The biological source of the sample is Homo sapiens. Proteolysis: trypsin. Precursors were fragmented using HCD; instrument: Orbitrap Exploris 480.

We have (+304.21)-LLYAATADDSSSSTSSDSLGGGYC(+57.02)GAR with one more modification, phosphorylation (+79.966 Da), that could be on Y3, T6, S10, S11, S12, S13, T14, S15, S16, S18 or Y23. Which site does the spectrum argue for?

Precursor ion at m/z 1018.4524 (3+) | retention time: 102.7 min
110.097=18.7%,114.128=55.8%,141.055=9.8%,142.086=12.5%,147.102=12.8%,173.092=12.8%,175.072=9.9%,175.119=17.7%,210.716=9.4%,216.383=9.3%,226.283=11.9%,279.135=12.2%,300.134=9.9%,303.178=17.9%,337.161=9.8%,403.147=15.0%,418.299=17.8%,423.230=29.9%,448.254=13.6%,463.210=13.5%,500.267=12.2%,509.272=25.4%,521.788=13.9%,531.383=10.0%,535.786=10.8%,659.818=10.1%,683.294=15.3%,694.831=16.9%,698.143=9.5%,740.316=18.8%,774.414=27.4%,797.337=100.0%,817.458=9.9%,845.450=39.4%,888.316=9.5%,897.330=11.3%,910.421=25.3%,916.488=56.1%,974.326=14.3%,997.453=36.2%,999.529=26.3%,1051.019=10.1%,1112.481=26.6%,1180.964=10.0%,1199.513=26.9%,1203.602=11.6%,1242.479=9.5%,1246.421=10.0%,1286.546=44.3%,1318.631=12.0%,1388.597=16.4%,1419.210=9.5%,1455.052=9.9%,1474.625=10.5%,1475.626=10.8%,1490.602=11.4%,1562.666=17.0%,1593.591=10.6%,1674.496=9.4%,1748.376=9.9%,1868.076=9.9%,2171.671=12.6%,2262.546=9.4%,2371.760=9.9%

A fit to b3 at 774.414, b4 at 845.450 and b5 at 916.488 is obtained with Y3 and not with T6. When tested against b3 at 774.414, b4 at 845.450 and b5 at 916.488, the placement at Y3 holds and the placement at S10 does not. The assignment to Y3 agrees with b3 at 774.414, b4 at 845.450 and b5 at 916.488, while the assignment to S11 does not. (+304.21)-LLY(+79.97)AATADDSSSSTSSDSLGGGYC(+57.02)GAR, with Y3 as the site.

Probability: 99%
Peak identities:
173.092: int. AT
175.072: int. SS
175.119: y1
303.178: y3
403.147: int. TADD
418.299: b1
463.210: y4
531.383: b2
683.294: y6
740.316: y7
774.414: b3
797.337: y8
817.458: a4
845.450: b4
910.421: y9
916.488: b5
997.453: y10
999.529: b6-H2O
1112.481: y11
1199.513: y12
1203.602: b8
1286.546: y13
1318.631: b9
1474.625: y15
1475.626: y15 13C